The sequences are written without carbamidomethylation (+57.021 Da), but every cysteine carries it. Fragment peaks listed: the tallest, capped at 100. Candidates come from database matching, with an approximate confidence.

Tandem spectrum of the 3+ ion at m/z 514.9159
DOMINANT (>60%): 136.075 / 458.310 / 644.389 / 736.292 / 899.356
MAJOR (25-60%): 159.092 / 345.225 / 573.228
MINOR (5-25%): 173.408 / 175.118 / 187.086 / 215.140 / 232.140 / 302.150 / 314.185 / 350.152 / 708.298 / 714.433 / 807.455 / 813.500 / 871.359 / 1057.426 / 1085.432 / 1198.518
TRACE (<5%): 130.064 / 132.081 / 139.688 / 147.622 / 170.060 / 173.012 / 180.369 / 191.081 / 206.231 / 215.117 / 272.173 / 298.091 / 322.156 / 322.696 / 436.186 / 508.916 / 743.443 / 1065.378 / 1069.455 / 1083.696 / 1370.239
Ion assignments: 175.12: y1 +R, 232.14: y2 +G, 345.23: y3 +L, 458.31: y4 +L, 644.39: y5 +W, 322.70: y5++, 807.46: y6 +Y, 573.23: b5, 736.29: b6 +Y, 899.36: b7 +Y, 1085.43: b8 +W, 1198.52: b9 +L, 215.12: y2-NH3, 314.19: y5-NH3++, 708.30: a6, 871.36: a7, 508.92: prec-H2O+++, 322.16: int(YW-CO), 350.15: int(YW), 136.08: imm. Y, 159.09: imm. W
Call: RDEDGYYWLLGR, 99%
Elemental formula: C70H99N19O21
Calculated monoisotopic mass: 1541.7263 Da
Intensity explained: 86%
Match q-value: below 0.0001
Observed mass: 1541.726 Da
Order taken from the database: R1-G5

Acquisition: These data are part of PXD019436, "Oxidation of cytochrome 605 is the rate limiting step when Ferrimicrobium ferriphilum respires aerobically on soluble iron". In terms of species, the sample is from Ferrimicrobium acidiphilum DSM 19497. The proteins underwent trypsin digestion. Peptides were fragmented with HCD and the spectra were recorded on Orbitrap Fusion.